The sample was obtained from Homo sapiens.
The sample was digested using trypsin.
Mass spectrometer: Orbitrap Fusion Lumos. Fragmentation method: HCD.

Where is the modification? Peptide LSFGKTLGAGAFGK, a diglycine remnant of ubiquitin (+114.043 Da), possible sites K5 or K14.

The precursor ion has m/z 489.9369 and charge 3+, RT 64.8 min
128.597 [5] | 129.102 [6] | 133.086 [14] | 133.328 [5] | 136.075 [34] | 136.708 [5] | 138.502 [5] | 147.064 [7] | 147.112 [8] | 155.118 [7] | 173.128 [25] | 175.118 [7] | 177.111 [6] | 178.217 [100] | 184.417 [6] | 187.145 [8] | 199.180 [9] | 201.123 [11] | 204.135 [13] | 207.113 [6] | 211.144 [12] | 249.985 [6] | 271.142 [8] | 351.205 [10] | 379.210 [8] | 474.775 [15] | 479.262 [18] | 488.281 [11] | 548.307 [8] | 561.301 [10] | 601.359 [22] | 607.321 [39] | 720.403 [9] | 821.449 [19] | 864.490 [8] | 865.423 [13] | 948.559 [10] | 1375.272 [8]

Assigned site K5: LSFGK(gg)TLGAGAFGK. The evidence from y5 at 479.262, y7 at 607.321 and y9 at 821.449 fits K5 and not K14.

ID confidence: 0.99
Fragment matches:
147.112 → y1
204.135 → y2
351.205 → y3
479.262 → y5
607.321 → y7
720.403 → y8
821.449 → y9
201.123 → b2
129.102 → y1-H2O
173.128 → a2